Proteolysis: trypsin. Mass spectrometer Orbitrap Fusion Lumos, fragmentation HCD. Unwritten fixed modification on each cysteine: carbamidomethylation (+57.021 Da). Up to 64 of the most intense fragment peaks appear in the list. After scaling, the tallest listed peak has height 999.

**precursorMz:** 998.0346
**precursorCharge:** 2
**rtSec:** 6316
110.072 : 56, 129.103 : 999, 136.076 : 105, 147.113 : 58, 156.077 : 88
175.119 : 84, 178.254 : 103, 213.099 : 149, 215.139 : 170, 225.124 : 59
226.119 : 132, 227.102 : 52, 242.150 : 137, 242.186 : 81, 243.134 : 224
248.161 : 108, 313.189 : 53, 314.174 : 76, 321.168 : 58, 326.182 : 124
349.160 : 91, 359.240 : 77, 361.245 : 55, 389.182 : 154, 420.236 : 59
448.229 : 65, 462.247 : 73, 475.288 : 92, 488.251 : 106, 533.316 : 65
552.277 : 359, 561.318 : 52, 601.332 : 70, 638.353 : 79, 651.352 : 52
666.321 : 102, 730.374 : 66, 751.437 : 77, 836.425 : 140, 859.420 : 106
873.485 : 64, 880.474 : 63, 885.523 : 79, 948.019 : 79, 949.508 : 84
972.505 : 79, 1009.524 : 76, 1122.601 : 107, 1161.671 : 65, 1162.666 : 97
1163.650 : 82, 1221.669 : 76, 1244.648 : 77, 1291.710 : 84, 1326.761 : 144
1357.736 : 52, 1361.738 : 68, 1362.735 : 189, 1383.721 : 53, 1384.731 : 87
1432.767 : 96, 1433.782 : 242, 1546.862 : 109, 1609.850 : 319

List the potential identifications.
SGLKPQYVLEELYNLTK
ID confidence: very likely, 90%
Could also be: nothing close

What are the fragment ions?
129.103  y(1)-H2O
136.076  Y immonium
147.113  y(1)
248.161  y(2)
361.245  y(3)
389.182  internal PQY
475.288  y(4)
488.251  internal PQYV
601.332  internal PQYVL
638.353  y(5)
730.374  internal PQYVLE
751.437  y(6)
873.485  b(8)
880.474  y(7)
1009.524  y(8)
1122.601  y(9)
1221.669  y(10)
1244.648  b(11)
1357.736  b(12)
1384.731  y(11)
1609.850  y(13)